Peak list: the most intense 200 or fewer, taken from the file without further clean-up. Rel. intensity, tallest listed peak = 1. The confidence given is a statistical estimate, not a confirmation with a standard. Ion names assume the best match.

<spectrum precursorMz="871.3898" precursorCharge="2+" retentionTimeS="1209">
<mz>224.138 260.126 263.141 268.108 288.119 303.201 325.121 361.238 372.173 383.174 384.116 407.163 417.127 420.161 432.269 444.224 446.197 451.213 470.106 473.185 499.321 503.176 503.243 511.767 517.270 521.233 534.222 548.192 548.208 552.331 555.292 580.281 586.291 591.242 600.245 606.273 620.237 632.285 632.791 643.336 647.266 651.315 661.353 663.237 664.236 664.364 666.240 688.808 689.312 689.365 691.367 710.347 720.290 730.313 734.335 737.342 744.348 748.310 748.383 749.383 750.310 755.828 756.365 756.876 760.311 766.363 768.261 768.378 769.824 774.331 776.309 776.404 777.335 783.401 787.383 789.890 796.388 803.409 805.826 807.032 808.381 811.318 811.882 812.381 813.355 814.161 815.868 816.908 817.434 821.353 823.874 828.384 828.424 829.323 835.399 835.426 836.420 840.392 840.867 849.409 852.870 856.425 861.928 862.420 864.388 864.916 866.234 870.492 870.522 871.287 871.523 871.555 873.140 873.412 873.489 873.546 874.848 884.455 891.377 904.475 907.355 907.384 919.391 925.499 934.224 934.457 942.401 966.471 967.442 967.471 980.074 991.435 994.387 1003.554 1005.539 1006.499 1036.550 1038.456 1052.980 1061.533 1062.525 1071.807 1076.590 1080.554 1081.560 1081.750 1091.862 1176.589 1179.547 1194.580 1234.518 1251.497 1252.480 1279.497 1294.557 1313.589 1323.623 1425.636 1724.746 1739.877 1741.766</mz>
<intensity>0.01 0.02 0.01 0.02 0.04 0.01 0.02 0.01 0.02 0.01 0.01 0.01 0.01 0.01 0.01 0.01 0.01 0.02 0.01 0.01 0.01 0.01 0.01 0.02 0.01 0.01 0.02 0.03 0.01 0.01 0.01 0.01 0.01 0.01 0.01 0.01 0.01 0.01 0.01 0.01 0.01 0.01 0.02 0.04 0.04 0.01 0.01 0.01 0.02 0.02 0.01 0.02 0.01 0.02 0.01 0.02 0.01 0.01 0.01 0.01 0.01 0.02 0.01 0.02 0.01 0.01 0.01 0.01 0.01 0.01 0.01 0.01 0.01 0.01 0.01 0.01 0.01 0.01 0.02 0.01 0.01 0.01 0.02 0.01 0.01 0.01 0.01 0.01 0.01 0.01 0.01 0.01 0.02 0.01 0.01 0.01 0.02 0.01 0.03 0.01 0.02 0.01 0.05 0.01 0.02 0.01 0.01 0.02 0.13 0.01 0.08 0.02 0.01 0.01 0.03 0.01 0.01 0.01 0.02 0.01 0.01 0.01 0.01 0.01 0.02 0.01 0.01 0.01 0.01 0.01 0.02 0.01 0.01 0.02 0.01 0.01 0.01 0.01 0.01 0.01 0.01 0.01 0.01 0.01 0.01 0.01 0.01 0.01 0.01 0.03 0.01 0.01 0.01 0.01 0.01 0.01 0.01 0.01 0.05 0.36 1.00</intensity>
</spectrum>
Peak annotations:
y3 +VGK	303.201
y6 +KDD	661.353
y7 +S	748.383
y8 +S	835.426
y9 +M	966.471
y11 +DL	1194.580
y12 +E	1323.623
b2 +[Carbamidomethyl]-TE	288.119
b4 +ME	548.192
b5 +D	663.237
b6 +L	776.309
b7 +M	907.355
b8 +S	994.387
b12 2+	720.290
b13 2+ +V	769.824
y6-H2O	643.336
y10-H2O	1061.533
y10-NH3	1062.525
a2	260.126
parent	1741.766
Proposed sequence: [Carbamidomethyl]-TEMEDLMSSKDDVGK [30%]

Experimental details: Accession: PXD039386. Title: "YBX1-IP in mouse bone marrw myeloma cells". Taxon: Mus musculus. Enzyme used for proteolysis: trypsin. For these measurements the instrument was Q Exactive HF and fragmentation was done by CID.